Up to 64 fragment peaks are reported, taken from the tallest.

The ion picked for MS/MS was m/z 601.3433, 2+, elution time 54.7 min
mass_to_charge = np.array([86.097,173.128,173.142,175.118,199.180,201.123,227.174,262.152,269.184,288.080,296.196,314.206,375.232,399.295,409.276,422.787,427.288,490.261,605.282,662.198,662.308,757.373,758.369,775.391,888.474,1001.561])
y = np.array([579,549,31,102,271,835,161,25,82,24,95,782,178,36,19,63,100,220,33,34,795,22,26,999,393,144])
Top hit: SLLILGDDLSR
Probability: 0.99
Modifications: none | Molecular formula: C52H92N14O18 | Precursor error: +0.5 ppm | Intensity explained: 97% | Cleavages seen: 9 of 10 | Precursor neutral mass: 1200.672 Da | Specificity: one end was not made by the enzyme | Order taken from the database: S1-L2
Peaks accounted for: {"L/I immonium": 86.097, "a2": 173.128, "y1": 175.118, "int. LL-28": 199.180, "b2": 201.123, "int. LL": 227.174, "y2": 262.152, "int. GDD": 288.080, "b3-18": 296.196, "b3": 314.206, "y3": 375.232, "a4": 399.295, "b4-18": 409.276, "b4": 427.288, "y4": 490.261, "y5": 605.282, "y6": 662.308, "y7-18": 757.373, "y7-17": 758.369, "y7": 775.391, "y8": 888.474, "y9": 1001.561}

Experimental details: Organism(s): Xenopus laevis. Proteins were cut into peptides with trypsin. Acquired on Q Exactive Plus.